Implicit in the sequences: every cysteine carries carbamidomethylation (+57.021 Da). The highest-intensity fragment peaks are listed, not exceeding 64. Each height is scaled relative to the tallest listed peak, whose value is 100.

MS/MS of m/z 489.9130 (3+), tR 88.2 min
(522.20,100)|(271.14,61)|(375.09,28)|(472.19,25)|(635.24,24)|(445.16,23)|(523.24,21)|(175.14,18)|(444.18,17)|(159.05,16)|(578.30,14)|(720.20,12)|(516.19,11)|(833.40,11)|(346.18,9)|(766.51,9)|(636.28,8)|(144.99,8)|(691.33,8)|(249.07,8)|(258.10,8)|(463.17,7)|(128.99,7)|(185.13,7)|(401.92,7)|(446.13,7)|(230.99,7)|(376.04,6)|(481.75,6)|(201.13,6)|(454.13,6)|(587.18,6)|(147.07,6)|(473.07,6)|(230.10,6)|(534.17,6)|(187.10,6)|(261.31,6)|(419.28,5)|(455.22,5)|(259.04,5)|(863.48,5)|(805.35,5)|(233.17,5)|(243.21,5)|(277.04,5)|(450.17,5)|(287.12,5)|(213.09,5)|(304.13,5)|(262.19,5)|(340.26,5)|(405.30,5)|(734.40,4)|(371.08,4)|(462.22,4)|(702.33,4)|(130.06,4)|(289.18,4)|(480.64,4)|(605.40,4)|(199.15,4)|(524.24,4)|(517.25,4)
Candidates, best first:
1) EFWAADIIFAER, 0.99
Modifications: none | Theoretical neutral mass: 1466.7194 Da | Error: -1.5 ppm | Share of listed intensity explained: 49% | Backbone bonds with an ion: 10 of 11 | Organism: Homo sapiens | Precursor neutral mass: 1466.717 Da | Residues the ladder does not order: E1-F2
Fragment ions:
| m/z | ion |
|---|---|
| 159.05 | imm W |
| 175.14 | y1 |
| 249.07 | a2 |
| 277.04 | b2 |
| 287.12 | y2-NH3 |
| 304.13 | y2 |
| 375.09 | y3 |
| 376.04 | y3 iso1 |
| 445.16 | b3-H2O |
| 446.13 | b3-H2O iso1 |
| 463.17 | b3 |
| 516.19 | b4-H2O |
| 517.25 | b4-H2O iso1 |
| 522.20 | y4 |
| 523.24 | y4 iso1 |
| 534.17 | b4 |
| 635.24 | y5 |
| 636.28 | y5 iso1 |
| 720.20 | b6 |
| 833.40 | b7 |
| 863.48 | y7 |

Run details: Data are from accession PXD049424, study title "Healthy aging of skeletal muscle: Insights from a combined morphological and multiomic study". Sample origin: Homo sapiens. Sample details: material: skeletal muscle biopsy; clinical group: healthy (no neuromuscular disorder); extract: whole tissue protein lysate, tryptic digest. The digestion used trypsin. Note that the data were acquired on Orbitrap Fusion Lumos with HCD fragmentation. MS2 resolution: low (0.5 m/z tolerance).